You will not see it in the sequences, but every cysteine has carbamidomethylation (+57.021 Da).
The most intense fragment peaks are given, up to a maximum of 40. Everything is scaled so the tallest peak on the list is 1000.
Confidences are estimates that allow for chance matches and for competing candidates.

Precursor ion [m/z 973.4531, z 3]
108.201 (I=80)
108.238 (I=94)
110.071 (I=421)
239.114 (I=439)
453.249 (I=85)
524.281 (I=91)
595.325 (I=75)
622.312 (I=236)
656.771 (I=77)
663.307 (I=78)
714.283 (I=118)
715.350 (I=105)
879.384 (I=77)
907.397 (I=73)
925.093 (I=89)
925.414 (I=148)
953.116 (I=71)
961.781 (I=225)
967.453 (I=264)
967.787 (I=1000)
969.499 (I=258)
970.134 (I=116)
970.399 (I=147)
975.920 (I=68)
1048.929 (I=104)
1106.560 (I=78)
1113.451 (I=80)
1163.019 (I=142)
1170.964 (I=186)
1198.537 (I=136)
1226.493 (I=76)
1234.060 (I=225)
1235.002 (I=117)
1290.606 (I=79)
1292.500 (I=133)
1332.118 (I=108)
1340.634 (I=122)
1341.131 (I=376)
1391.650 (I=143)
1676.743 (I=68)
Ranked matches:
#1 HTTIAASTSTTDTSDANHHPTTEHEKK, probability 0.90
PTMs: none | Formula: C119H188N38O48 | Precursor error: -2.2 ppm | Share of listed intensity explained: 54% | Bonds covered: 7 of 26 | Neutral mass: 2917.337 Da
Fragment matches:
  110.071 Imm-H
  239.114 b2
  453.249 b4
  524.281 b5
  595.325 b6
  622.312 y10^2
  967.453 parent-H2O^3
  967.787 parent-NH3^3
  969.499 y8
  1106.560 y9
  1332.118 y25-NH3^2
  1340.634 y25^2
  1341.131 y25^2 isotope

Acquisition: The sample: material: tempeh; extract: SDS lysate, S-Trap tryptic peptides. Proteins were cut into peptides with trypsin. Recorded with HCD fragmentation (instrument: Orbitrap Exploris 480).